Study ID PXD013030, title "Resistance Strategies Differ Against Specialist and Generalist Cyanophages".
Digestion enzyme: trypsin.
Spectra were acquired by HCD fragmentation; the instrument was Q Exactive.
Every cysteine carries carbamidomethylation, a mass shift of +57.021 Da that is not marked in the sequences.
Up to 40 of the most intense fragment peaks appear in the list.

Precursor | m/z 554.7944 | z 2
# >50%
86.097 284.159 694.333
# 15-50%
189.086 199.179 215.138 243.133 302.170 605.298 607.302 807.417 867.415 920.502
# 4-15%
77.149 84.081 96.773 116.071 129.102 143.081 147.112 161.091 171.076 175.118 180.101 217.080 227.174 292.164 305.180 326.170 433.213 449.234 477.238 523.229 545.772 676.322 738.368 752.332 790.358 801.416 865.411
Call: STLISGTSGTGK
ID confidence: 99%
Other candidates: -
Modified residues: none; Chemical formula: C45H81N13O19; Theoretical neutral mass: 1107.5772 Da; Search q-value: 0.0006; Measured neutral mass: 1107.574 Da; Residues whose order the peaks leave open: S1-T2, G6-T7, S8-G9, T10-G11
Peak identities: 84.081 [K-NH3 immonium], 86.097 [L/I immonium], 129.102 [y1-H2O], 147.112 [y1], 161.091 [a2], 171.076 [b2-H2O], 189.086 [b2], 199.179 [int. LI-CO], 215.138 [int. TL], 227.174 [int. LI], 284.159 [b3-H2O], 302.170 [b3], 305.180 [y3], 449.234 [y5], 607.302 [y7], 676.322 [y8-H2O], 694.333 [y8], 807.417 [y9], 920.502 [y10]